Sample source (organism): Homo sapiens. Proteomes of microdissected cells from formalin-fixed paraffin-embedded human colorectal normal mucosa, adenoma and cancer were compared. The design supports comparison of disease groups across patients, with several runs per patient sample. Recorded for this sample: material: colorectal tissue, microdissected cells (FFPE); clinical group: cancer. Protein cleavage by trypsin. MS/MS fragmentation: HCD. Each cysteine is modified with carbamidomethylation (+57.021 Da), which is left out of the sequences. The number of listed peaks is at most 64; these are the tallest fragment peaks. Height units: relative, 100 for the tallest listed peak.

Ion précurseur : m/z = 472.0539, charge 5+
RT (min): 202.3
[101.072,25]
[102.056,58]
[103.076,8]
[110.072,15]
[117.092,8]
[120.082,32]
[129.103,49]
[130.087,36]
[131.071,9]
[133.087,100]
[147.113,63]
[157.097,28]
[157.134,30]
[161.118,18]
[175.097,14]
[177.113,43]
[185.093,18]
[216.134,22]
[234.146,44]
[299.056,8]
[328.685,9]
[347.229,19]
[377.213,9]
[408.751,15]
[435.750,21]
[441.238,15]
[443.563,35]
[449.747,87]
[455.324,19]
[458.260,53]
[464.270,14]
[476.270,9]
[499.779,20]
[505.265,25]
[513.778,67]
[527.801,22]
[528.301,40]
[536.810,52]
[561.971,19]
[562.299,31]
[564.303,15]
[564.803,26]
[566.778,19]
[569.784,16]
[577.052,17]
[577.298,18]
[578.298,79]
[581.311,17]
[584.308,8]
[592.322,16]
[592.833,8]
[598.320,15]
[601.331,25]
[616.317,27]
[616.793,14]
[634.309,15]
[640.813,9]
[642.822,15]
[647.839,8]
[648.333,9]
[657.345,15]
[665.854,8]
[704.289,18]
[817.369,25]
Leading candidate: QRQSRLEQEEQQRLAELSK - very strong, 99%
Mass error: +3.2 ppm
Intensity explained: 56%
Bonds covered: 10 of 18
Source protein: Mitochondrial import inner membrane translocase subunit TIM50 (TIMM50, Q3ZCQ8)
Protein's organism: Homo sapiens
Fragment ions:
ion	m/z
y1	147.11
y2	234.15
y3	347.23
y4	476.27
y7(2+)	408.75
y9(2+)	536.81
y10(2+)	601.33
y11(2+)	665.85
b5(2+)	328.69
b7(2+)	449.75
b8(2+)	513.78
b9(2+)	578.30
b10(2+)	642.82
y1-18	129.10
y1-17	130.09
y2-18	216.13
y4-18	458.26
y8-17(2+)	464.27
y9-18(2+)	527.80
y9-17(2+)	528.30
y10-18(2+)	592.32
y11-17(2+)	657.35
b7-17(2+)	441.24
b8-17(2+)	505.27
b9-17(2+)	569.78
b10-17(2+)	634.31
a1	101.07
E immonium	102.06